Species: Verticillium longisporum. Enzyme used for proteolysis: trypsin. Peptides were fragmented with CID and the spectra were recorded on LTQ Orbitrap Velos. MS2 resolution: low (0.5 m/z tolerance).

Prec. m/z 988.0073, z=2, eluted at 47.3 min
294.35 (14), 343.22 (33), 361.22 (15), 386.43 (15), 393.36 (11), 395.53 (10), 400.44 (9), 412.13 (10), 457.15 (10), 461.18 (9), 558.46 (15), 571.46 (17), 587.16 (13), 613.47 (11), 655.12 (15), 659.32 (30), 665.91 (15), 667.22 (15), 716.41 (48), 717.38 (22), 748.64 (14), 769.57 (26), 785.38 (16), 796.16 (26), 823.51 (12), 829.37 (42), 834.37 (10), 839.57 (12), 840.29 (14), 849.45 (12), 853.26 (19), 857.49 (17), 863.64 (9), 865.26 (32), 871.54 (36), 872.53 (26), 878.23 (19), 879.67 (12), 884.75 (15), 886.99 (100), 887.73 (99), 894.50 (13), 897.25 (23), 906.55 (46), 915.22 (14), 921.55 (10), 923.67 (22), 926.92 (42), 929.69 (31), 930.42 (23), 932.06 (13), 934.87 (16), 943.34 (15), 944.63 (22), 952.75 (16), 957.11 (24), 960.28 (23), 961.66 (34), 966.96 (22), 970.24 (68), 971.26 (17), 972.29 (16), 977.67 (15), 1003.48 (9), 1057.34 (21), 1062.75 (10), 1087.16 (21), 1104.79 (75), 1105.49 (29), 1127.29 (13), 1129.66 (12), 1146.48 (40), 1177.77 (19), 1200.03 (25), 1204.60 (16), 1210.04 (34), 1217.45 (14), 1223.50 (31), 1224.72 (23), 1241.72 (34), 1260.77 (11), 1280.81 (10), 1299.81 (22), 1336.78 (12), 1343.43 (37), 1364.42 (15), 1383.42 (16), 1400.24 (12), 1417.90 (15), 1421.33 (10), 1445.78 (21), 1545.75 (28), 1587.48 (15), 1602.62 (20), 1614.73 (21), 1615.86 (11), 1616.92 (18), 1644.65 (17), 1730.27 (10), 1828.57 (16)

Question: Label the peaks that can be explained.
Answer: 343.22 y3 | 558.46 y6 | 659.32 y7 | 665.91 y13++ | 716.41 y8 | 717.38 y8 iso1 | 829.37 y9 | 871.54 b8 | 886.99 y17++ | 930.42 y10 | 1104.79 y11 | 1146.48 b10 | 1445.78 y14 | 1545.75 b15 | 1614.73 b16-H2O | 1615.86 b16-H2O iso1

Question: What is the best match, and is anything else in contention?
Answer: TTPETDLIC[+71.0371]TLGTGASPVK
Conf.: 0.90

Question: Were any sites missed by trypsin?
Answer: None were missed.

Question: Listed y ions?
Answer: y3, y6, y7, y8, y9, y10, y11, y13, y14 and y17.

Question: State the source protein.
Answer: DNase1 protein (HYQ45_014236, A0A8I3ALZ2), residues 144 to 162; it is shared, with other genes numbering 1.